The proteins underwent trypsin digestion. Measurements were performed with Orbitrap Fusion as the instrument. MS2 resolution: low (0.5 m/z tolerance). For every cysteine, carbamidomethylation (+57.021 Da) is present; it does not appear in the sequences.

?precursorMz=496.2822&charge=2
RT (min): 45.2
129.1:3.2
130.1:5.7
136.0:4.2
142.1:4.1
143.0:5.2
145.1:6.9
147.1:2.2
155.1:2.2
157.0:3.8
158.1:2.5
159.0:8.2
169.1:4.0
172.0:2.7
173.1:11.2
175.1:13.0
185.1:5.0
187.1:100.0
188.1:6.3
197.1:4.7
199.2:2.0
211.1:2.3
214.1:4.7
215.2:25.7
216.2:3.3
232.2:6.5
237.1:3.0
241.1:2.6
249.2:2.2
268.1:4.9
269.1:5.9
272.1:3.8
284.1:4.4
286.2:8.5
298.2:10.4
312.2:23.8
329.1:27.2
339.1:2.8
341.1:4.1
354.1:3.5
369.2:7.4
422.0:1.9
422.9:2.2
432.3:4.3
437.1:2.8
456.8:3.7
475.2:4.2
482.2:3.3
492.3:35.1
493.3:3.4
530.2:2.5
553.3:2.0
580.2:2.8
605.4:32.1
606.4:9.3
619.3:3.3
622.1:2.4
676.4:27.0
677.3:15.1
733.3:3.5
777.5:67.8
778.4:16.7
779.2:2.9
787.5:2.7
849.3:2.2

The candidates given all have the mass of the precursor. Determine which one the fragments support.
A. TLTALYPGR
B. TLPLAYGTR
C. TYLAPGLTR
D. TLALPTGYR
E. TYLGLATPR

TLTALYPGR, choice A. A count of matched b and y ions gives 9 for A, 6 for B, 2 for C, 5 for D and 3 for E.

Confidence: very high
Interpreted peaks:
136.0	imm Y
175.1	y1
187.1	a2
197.1	b2-H2O
214.1	y2-H2O
215.2	b2
232.2	y2
298.2	b3-H2O
312.2	y3-NH3
329.1	y3
369.2	b4-H2O
475.2	y4-NH3
492.3	y4
493.3	y4+i
605.4	y5
606.4	y5+i
676.4	y6
677.3	y6+i
777.5	y7
778.4	y7+i